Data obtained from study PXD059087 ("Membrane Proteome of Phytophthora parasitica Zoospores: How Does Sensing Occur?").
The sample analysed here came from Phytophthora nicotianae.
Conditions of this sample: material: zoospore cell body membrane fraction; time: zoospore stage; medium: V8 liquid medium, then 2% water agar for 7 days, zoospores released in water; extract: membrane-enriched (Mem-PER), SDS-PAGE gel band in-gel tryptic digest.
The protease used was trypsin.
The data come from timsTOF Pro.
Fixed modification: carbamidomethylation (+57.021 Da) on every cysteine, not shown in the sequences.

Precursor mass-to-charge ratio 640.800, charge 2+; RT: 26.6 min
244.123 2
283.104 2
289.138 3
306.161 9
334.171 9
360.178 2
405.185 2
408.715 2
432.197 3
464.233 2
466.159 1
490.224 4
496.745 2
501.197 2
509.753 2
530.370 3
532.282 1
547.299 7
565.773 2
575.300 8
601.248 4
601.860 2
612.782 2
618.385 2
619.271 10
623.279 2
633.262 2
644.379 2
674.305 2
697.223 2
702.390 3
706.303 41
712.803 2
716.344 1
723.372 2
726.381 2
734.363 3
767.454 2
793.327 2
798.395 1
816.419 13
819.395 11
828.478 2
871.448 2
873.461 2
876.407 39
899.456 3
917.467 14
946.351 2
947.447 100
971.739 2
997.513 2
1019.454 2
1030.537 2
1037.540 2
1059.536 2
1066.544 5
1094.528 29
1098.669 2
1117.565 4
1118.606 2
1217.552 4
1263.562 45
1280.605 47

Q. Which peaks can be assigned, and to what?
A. y4+ (490.224); y5+ (619.271); y6+ (706.303); y7+ (819.395); y8+ (876.407); y9+ (947.447); y10+ (1094.528); b5+ (575.300); a2+ (306.161)

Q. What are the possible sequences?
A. WFAGISEEDAR
Match probability: 99%

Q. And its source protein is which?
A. Valine--tRNA ligase, mitochondrial (L914_14613, W2MSA0), residues 563 to 573; the same sequence is also encoded elsewhere (other genes: 4).